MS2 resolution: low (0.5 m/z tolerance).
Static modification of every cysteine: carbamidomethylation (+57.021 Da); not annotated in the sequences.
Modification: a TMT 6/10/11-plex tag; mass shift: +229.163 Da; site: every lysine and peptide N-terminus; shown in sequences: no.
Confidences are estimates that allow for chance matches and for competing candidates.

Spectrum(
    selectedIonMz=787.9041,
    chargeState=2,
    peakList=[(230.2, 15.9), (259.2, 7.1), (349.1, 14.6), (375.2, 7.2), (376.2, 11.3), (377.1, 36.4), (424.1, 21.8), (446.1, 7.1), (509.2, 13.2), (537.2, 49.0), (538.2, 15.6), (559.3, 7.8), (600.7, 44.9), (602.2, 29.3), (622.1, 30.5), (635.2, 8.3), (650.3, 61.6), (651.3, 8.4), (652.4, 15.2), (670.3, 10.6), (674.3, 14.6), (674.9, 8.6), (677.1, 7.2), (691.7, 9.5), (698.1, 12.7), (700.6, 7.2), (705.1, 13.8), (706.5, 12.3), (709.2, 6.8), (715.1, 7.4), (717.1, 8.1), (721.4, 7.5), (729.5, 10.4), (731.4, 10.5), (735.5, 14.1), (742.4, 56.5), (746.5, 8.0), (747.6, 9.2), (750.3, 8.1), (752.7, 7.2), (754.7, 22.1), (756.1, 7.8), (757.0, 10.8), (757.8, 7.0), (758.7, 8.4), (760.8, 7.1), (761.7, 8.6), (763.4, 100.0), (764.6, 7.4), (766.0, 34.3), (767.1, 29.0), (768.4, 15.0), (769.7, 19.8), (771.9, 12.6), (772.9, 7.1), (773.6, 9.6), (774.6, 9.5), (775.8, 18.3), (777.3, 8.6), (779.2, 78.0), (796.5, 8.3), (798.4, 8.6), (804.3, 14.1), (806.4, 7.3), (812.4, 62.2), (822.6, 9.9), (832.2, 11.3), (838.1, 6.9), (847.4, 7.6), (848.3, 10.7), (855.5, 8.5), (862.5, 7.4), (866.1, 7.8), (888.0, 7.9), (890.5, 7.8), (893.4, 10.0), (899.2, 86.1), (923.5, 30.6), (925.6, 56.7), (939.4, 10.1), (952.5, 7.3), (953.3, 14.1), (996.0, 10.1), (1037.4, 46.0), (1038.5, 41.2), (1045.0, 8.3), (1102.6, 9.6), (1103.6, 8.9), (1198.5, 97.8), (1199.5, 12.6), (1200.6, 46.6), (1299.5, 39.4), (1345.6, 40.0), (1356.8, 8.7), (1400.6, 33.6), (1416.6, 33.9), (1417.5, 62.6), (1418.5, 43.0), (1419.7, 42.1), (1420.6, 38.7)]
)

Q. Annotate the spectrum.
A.
  375.2 y3
  538.2 y4
  652.4 y5
  812.4 y6
  925.6 y7
  1038.5 y8
  1198.5 y9
  377.1 b1
  537.2 b2
  650.3 b3
  763.4 b4
  923.5 b5
  1037.4 b6
  1200.6 b7
  1299.5 b8
  1400.6 b9
  349.1 a1
  509.2 a2
  735.5 a4
  779.2 prec-H2O 2+
  651.3 b3 13C
  1199.5 y9 13C

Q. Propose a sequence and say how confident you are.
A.
1. FCLICNYVTR	0.99